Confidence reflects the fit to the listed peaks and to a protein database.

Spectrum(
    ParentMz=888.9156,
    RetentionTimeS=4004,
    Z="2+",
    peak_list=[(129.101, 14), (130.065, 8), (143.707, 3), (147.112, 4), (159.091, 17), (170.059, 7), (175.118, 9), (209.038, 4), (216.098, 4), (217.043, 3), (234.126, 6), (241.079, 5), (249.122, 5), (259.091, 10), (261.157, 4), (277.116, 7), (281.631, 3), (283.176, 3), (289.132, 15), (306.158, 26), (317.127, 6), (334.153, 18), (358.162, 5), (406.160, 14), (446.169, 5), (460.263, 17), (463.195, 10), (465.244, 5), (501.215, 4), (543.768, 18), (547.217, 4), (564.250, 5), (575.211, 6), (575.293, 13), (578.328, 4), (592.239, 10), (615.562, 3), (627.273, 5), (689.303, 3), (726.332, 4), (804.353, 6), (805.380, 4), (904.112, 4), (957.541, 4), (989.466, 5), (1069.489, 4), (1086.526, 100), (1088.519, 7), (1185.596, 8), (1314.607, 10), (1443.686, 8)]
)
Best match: WFEEVPGKNDDVWR, 99%
PTMs: none; Precursor error: -5.7 ppm; Intensity explained: 67%; Cleavages seen: 9 of 13; Source protein: Uncharacterized protein (NITMOv2_4591, A0A0K2GJ39); Taxon: Nitrospira moscoviensis; Precursor neutral mass: 1775.817 Da
Peak assignments:
175.118  y_1
460.263  y_3
575.293  y_4
804.353  y_6
989.466  y_8
1086.526  y_9
543.768  y_9²⁺
1185.596  y_10
1443.686  y_12
334.153  b_2
463.195  b_3
592.239  b_4
1069.489  y_9-NH3
306.158  a_2
241.079  internal-EE-H2O
249.122  internal-FE-CO
259.091  internal-EE
277.116  internal-FE
283.176  internal-PGK
406.160  internal-FEE
627.273  internal-PGKNDD
159.091  imm. W

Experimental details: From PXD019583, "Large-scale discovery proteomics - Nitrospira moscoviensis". Material from Nitrospira moscoviensis was analysed. Experimental condition: run type: fraction series; strain: M-1; genome: NZ_CP011801.1; material: cells; medium: NOB mineral salts medium with nitrite; setting: membrane bioreactor, steady state; extract: soluble protein fraction, high pH reversed-phase fractionated; fraction: high pH fraction 6. Digestion: trypsin. Note that the instrument was Q Exactive.